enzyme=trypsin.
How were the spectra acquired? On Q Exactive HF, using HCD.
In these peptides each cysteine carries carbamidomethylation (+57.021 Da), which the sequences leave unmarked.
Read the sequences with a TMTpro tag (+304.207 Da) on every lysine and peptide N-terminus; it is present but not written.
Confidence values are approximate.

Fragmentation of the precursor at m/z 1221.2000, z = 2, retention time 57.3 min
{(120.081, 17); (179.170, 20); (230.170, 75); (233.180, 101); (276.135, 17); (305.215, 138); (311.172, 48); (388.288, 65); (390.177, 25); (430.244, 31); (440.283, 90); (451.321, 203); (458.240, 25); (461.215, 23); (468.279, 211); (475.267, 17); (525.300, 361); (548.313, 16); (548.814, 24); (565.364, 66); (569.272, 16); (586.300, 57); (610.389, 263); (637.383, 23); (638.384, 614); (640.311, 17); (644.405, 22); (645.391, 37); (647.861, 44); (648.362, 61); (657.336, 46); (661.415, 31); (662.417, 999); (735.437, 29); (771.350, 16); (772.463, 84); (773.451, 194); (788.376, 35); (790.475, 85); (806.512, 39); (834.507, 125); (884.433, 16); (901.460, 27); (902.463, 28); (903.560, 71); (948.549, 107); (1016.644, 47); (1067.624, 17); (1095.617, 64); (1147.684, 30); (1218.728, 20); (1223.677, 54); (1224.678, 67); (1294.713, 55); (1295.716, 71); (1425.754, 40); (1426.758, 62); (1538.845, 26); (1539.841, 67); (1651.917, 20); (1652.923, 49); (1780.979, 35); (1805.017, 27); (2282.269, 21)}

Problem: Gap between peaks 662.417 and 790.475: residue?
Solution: The gap comes to 128.058. The residue that fits is glutamine (Q), residue mass 128.059.

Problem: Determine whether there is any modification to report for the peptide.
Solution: Nope.

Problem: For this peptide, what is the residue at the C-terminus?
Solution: It is lysine (K).

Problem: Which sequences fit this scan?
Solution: YGLPVNFQAMLLQPNK
Confidence in the match: 99%
Competing matches: none

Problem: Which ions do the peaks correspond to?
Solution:
120.08: imm F
276.14: internal FQ
305.22: whole tag
311.17: internal PVN
390.18: internal NFQ
440.28: a1
451.32: y1
458.24: internal PVNF
461.22: internal NFQA
468.28: b1
525.30: b2
565.36: y2
586.30: internal PVNFQ
610.39: a3
638.38: b3
644.41: y3-H2O
645.39: y3-NH3
657.34: internal PVNFQA
662.42: y3
735.44: b4
772.46: y4-H2O
773.45: y4-NH3
790.48: y4
806.51: a5
834.51: b5
903.56: y5
948.55: b6
1016.64: y6
1067.62: a7
1095.62: b7
1147.68: y7
1218.73: y8
1223.68: b8
1224.68: b8+i
1294.71: b9
1295.72: b9+i
1425.75: b10
1426.76: b10+i
1538.85: b11
1651.92: b12

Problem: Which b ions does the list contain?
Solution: b1, b2, b3, b4, b5, b6, b7, b8, b9, b10, b11 and b12.